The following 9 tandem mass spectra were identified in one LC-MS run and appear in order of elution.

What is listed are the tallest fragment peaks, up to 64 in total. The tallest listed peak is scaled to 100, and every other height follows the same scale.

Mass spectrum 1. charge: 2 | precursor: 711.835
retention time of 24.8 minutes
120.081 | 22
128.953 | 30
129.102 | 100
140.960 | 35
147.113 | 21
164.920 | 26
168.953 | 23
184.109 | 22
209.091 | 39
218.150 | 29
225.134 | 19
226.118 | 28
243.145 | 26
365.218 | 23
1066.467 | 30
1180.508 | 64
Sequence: NKNQDSNQEFAK, very likely
Observed mass: 1421.655 Da
Marked peaks: {"immonium F": 120.081, "y1-H2O": 129.102, "y1": 147.113, "y2": 218.150, "b2-H2O": 225.134, "b2-NH3": 226.118, "b2": 243.145, "y3": 365.218}

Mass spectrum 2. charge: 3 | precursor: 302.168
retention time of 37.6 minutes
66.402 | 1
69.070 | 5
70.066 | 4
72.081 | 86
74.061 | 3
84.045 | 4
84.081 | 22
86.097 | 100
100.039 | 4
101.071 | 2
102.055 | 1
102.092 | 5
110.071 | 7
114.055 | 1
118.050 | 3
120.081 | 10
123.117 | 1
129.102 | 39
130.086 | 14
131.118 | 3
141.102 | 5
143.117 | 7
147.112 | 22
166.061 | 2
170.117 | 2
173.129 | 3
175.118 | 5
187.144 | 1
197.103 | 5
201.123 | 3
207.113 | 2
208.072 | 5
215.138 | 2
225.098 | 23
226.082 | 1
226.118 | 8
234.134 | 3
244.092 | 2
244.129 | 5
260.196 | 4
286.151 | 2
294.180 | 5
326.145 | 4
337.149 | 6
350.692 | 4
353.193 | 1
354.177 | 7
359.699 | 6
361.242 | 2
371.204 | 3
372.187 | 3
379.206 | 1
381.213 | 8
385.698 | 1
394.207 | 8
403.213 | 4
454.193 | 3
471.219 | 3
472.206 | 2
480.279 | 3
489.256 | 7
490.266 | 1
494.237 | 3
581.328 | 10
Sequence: VSHTVSFK, near certain
Observed mass: 903.482 Da
Marked peaks: {"immonium V": 72.081, "y1++": 74.061, "immonium K-NH3": 84.081, "immonium H": 110.071, "immonium F": 120.081, "y1-H2O": 129.102, "y1-NH3": 130.086, "y1": 147.112, "y2": 294.180, "internal SHT": 326.145, "y6-H2O++": 350.692, "y6++": 359.699, "y3": 381.213, "y7-H2O++": 394.207, "y7++": 403.213, "y4": 480.279, "y5": 581.328}

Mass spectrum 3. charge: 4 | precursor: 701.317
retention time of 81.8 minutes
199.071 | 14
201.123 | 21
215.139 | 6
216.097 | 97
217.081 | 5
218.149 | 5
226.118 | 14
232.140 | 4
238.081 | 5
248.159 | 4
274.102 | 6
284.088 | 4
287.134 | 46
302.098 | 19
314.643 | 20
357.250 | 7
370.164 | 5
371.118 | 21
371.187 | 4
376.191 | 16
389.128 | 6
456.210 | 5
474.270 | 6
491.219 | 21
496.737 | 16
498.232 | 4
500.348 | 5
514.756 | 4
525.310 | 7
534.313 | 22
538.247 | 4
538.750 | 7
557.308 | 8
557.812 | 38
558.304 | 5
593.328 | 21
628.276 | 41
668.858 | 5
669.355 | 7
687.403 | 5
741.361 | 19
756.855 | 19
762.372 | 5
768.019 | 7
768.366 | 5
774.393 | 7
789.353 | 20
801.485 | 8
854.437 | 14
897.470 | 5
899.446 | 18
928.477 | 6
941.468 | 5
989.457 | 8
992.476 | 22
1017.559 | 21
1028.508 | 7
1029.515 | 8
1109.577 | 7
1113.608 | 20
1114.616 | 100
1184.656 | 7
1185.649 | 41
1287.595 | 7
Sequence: DGESLSSSVHYQPQGSDSSLLHDNSR, very likely
Observed mass: 2801.239 Da
Marked peaks: {"a3": 274.102, "b3-H2O": 284.088, "b3": 302.098, "y5++": 314.643, "b4-H2O": 371.118, "y6++": 371.187, "y3": 376.191, "b4": 389.128, "y4": 491.219, "y9++": 514.756, "y5": 628.276, "y6": 741.361, "y14++": 756.855, "y7": 854.437, "y8": 941.468, "y9": 1028.508, "y9 13C": 1029.515, "y12": 1287.595}

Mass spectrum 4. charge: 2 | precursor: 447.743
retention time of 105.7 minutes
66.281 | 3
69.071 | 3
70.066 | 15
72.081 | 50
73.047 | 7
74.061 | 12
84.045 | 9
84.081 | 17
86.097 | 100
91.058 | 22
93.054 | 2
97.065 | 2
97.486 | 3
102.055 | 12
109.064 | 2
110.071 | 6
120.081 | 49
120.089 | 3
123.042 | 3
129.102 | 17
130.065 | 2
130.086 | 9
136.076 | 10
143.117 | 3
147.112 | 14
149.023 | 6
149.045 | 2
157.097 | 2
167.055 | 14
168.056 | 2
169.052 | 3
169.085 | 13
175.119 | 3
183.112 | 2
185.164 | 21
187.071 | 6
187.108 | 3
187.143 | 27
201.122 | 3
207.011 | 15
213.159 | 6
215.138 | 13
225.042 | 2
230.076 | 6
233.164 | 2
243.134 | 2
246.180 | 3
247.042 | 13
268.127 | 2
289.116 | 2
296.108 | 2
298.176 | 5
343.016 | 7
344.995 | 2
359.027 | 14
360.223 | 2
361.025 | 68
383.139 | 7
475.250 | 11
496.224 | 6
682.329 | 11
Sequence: VLSVLSC[+45.9877]K, near certain
Observed mass: 893.471 Da
Marked peaks: {"immonium V": 72.081, "immonium K-NH3": 84.081, "immonium L/I": 86.097, "y1-H2O": 129.102, "y1-NH3": 130.086, "y1": 147.112, "a2": 185.164, "b2": 213.159, "y2": 296.108, "y3": 383.139, "y4": 496.224, "y6": 682.329}

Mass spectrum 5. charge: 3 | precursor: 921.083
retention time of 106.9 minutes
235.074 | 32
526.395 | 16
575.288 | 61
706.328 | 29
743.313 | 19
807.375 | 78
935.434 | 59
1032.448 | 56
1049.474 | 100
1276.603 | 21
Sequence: M[+15.9949]SADFGRPSLDYENLNQTMSQANR, very likely
Observed mass: 2760.227 Da
Marked peaks: {"b2": 235.074, "y5": 575.288, "y6": 706.328, "b13++": 743.313, "y7": 807.375, "y8": 935.434, "y9-NH3": 1032.448, "y9": 1049.474, "y11": 1276.603}

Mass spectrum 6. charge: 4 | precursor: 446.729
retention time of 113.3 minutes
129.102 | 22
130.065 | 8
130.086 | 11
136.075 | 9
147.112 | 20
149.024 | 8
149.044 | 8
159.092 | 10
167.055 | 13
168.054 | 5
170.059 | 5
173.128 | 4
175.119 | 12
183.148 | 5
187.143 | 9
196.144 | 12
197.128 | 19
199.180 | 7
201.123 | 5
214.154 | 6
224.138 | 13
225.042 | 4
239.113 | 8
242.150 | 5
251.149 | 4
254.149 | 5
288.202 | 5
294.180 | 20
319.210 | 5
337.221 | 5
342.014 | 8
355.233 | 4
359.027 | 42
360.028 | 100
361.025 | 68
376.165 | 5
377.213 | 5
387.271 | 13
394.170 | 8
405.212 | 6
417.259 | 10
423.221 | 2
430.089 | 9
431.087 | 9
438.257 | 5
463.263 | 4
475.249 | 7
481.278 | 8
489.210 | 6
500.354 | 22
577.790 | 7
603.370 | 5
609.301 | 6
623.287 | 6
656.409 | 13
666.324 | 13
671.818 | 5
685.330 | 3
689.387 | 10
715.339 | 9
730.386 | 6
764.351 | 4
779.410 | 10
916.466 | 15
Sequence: QLISGMTHHLGWEFK, near certain
Observed mass: 1782.887 Da
Marked peaks: {"y1-H2O": 129.102, "y1-NH3": 130.086, "y1": 147.112, "immonium W": 159.092, "a2": 214.154, "b2-H2O": 224.138, "b2": 242.150, "y2": 294.180, "b3-H2O": 337.221, "b3": 355.233, "y3-H2O": 405.212, "y3": 423.221, "b5-H2O": 481.278, "y9++": 577.790, "y4": 609.301, "y5": 666.324, "y11++": 671.818, "y12++": 715.339, "y6": 779.410, "y7": 916.466}

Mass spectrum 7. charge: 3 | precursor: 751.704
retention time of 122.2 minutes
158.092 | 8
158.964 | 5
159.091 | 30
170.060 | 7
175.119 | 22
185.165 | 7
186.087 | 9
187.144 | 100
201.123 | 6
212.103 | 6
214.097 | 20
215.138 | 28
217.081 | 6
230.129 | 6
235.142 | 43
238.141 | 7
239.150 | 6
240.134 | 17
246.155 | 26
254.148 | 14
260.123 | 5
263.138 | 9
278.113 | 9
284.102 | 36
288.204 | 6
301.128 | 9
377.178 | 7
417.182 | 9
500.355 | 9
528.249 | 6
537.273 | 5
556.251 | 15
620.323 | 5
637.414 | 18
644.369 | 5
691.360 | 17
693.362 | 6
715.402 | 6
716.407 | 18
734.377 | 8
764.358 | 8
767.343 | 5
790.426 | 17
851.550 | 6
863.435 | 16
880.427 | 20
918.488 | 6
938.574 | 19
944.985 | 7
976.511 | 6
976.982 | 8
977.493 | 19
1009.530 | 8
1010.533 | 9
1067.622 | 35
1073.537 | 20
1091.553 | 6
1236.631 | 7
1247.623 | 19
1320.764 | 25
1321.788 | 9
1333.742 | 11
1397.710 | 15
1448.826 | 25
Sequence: WNPFSSHPNIPNM[+15.9949]AEIQVR, very likely
Observed mass: 2252.090 Da
Marked peaks: {"y1-NH3": 158.092, "immonium W": 159.091, "y1": 175.119, "b2-NH3": 284.102, "b2": 301.128, "y9++": 537.273, "y5": 644.369, "y6": 715.402, "y17-CH4SO++": 944.985, "y17++": 976.982, "y9": 1073.537, "y12": 1397.710}

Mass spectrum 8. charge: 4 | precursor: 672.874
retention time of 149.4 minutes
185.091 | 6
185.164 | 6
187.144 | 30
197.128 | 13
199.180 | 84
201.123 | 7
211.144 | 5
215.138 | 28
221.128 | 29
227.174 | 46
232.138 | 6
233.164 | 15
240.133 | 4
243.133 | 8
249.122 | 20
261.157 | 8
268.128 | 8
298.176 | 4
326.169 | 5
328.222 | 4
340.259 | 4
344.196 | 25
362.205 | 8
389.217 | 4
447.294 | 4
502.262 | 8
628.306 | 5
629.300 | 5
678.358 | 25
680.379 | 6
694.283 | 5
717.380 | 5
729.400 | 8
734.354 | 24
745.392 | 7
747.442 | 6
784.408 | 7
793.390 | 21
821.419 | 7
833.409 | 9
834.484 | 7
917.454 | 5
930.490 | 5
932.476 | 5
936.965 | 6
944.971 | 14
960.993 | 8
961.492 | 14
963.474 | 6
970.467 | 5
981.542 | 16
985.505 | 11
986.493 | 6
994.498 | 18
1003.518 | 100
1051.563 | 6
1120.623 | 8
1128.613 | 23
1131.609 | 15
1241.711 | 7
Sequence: ILLTFIVEKENQEKPLDFENIR, very likely
Observed mass: 2687.467 Da
Marked peaks: {"internal LT-CO": 187.144, "internal LT-H2O": 197.128, "a2": 199.180, "internal PL": 211.144, "internal LT": 215.138, "internal TF-CO": 221.128, "b2": 227.174, "internal FI-CO": 233.164, "internal TF": 249.122, "internal FI": 261.157, "internal PLD": 326.169, "internal LLT": 328.222, "b3": 340.259, "internal LTF-H2O": 344.196, "internal LTF": 362.205, "y8++": 502.262, "y5": 678.358, "y6": 793.390, "y15++": 944.971, "y8-H2O": 985.505, "y8-NH3": 986.493, "y16++": 994.498, "y8": 1003.518, "y9": 1131.609}

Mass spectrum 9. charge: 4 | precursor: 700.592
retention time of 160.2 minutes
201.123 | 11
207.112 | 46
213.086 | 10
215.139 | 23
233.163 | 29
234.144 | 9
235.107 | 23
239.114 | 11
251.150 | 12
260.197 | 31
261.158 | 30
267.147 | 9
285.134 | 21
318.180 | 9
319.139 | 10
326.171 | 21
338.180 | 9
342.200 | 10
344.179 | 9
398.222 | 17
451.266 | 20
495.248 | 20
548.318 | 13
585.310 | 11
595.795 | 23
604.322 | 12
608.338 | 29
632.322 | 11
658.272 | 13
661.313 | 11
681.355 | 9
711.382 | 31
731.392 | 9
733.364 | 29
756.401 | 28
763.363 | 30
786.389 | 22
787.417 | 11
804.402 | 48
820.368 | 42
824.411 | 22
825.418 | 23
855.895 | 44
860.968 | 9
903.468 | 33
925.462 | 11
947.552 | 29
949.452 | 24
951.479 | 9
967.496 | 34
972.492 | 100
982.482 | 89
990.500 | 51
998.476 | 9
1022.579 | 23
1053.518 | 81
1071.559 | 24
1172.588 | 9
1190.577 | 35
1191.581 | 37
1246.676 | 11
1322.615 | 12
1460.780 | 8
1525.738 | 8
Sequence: FSLFHTAVSVANGFMHAGTTDNSFIK, near certain
Observed mass: 2798.339 Da
Marked peaks: {"internal SL": 201.123, "a2": 207.112, "internal LF-CO": 233.163, "b2": 235.107, "internal HT": 239.114, "y2": 260.197, "internal LF": 261.158, "internal FH": 285.134, "internal NGF": 319.139, "y11++": 595.795, "a5": 604.322, "y5": 608.338, "b5": 632.322, "y12++": 661.313, "b6": 733.364, "y14++": 763.363, "b7-H2O": 786.389, "b7": 804.402, "y15++": 820.368, "y7": 824.411, "y7 13C": 825.418, "y16++": 855.895, "b8": 903.468, "y8": 925.462, "b9-H2O": 972.492, "y9": 982.482, "b9": 990.500, "y19++": 998.476, "y10": 1053.518, "b10-H2O": 1071.559, "y11": 1190.577, "y11 13C": 1191.581}

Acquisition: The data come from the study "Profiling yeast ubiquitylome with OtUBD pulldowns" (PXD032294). Species of origin: Saccharomyces cerevisiae. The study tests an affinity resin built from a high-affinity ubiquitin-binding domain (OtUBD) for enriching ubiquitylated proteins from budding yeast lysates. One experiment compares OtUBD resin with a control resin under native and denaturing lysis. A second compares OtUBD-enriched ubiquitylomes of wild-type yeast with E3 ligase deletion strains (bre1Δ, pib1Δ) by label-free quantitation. Experimental condition: material: whole cell lysate, affinity pulldown eluate; medium: YPD; time: mid-exponential phase. Protein digestion was performed with trypsin. Measurements were performed with Q Exactive as the instrument.